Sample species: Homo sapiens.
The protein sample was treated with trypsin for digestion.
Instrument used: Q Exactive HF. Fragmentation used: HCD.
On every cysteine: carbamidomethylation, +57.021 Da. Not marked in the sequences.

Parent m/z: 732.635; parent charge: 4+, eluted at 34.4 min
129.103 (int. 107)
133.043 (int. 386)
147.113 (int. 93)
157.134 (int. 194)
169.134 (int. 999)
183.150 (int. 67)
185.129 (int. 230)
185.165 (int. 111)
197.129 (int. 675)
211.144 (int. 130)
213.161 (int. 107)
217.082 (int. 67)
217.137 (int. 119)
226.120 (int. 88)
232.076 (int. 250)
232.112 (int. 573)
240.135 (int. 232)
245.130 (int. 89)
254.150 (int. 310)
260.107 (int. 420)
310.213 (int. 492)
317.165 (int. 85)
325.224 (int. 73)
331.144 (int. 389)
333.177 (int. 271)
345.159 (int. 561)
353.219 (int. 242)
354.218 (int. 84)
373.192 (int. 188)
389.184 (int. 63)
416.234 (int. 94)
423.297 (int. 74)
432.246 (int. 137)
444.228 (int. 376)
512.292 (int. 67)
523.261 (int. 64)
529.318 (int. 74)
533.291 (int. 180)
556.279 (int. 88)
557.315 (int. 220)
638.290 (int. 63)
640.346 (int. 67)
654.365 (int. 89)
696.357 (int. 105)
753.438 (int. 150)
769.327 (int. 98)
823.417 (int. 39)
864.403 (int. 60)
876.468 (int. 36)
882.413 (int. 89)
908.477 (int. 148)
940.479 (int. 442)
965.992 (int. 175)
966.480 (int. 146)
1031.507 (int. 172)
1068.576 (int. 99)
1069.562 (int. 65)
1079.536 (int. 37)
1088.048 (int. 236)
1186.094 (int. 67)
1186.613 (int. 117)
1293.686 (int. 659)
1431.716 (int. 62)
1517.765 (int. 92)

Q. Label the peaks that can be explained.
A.
147.11	y1
333.18	y3
432.25	y4
533.29	y5
696.36	y6
940.48	y8
1068.58	y9
1293.69	y11
1517.77	y13
823.42	y14++
908.48	y16++
965.99	y17++
1031.51	y18++
1088.05	y19++
185.13	b2
345.16	b3
444.23	b4
557.32	b5
654.37	b6
753.44	b7
129.10	y1-H2O
1079.54	y19-NH3++
157.13	a2
317.17	a3
416.23	a4
529.32	a5
310.21	int VLP
331.14	int ACV
373.19	int CVL
423.30	int LPVL
556.28	int PVLMD
133.04	imm(C(cam))

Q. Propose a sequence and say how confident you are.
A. IACVLPVLMDGIQSHPQKPFYTVGEK (confidence 0.99)

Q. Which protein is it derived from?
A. Complement component C7 (C7, P10643), residues 629 to 654.